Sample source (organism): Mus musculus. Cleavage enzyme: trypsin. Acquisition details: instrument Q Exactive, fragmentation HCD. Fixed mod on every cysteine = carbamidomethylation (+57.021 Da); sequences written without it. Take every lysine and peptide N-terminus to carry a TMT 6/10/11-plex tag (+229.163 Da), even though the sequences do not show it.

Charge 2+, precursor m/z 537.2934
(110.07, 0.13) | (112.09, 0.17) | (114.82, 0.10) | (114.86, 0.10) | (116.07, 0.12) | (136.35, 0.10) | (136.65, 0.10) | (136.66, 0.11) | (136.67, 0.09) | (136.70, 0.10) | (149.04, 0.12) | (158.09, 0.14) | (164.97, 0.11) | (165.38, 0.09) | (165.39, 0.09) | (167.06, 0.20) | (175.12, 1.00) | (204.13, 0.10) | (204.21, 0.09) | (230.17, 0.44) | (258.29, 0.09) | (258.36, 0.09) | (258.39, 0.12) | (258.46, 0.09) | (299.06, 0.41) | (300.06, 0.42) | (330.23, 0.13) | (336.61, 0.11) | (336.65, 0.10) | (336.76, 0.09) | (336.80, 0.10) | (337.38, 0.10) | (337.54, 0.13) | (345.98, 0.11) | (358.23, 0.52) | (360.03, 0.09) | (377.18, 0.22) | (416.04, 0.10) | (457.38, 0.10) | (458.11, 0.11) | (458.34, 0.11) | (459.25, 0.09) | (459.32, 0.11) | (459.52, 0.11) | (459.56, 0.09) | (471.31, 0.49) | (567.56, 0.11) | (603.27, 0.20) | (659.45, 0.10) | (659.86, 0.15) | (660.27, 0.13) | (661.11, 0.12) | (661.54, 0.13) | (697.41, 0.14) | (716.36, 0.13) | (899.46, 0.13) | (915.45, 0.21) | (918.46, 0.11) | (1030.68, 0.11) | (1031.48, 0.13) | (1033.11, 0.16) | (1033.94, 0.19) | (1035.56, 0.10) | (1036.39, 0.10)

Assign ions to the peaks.
imm(R-NH3)	112.09
y1-NH3	158.09
y1	175.12
tag ion	230.17
a1	330.23
b1	358.23
y3	377.18
b2	471.31
y5	603.27
b4	697.41
y6	716.36
b6	899.46

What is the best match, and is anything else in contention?
1. QLPESDR, 85%
2. something else, 15%